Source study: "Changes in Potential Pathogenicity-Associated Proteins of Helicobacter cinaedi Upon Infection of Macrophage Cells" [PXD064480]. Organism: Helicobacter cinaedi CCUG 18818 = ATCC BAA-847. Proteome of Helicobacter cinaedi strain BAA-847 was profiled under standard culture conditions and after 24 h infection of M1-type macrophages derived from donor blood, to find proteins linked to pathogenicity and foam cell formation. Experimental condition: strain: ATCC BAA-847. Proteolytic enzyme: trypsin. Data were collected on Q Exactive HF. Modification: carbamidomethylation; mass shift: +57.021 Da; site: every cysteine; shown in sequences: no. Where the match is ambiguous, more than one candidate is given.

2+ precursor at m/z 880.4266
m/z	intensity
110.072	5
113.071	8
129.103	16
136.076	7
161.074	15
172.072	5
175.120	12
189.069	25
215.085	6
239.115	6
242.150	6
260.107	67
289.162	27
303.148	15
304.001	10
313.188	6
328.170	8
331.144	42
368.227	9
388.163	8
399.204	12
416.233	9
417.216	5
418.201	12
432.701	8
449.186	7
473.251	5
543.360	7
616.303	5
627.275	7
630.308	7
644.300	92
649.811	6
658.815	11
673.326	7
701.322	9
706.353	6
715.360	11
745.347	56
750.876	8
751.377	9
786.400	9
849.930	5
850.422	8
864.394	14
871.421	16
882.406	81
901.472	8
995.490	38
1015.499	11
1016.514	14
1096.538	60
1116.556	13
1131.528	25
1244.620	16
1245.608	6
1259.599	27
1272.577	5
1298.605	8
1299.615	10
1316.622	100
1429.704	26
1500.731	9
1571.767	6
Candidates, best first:
#1 GMAALGYTLHTPEENR (confidence 0.99)
Chemical formula: C75H118N22O25S; Error: +1.5 ppm; Matched intensity: 79%; Cleavages seen: 13 of 15; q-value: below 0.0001; Source protein: ATP-dependent zinc metalloprotease FtsH (ftsH_2, A0AAI8ML69); Position in protein: 461-476; Species: Helicobacter cinaedi
Marked peaks: 110.072 immonium H; 136.076 immonium Y; 161.074 a2; 175.120 y1; 189.069 b2; 239.115 internal-HT; 242.150 internal-ALG; 260.107 b3; 289.162 y2; 303.148 a4; 313.188 internal-AALG; 331.144 b4; 418.201 y3; 627.275 y5-NH3; 630.308 y10++; 644.300 y5; 649.811 y11-H2O++; 658.815 y11++; 706.353 y12-H2O++; 715.360 y12++; 745.347 y6; 750.876 y13++; 751.377 y13++ 13C; 786.400 y14++; 864.394 y7-H2O; 871.421 parent-H2O++; 882.406 y7; 995.490 y8; 1015.499 b10; 1096.538 y9; 1116.556 b11; 1259.599 y10; 1298.605 y11-H2O; 1299.615 y11-H2O 13C; 1316.622 y11; 1429.704 y12; 1500.731 y13; 1571.767 y14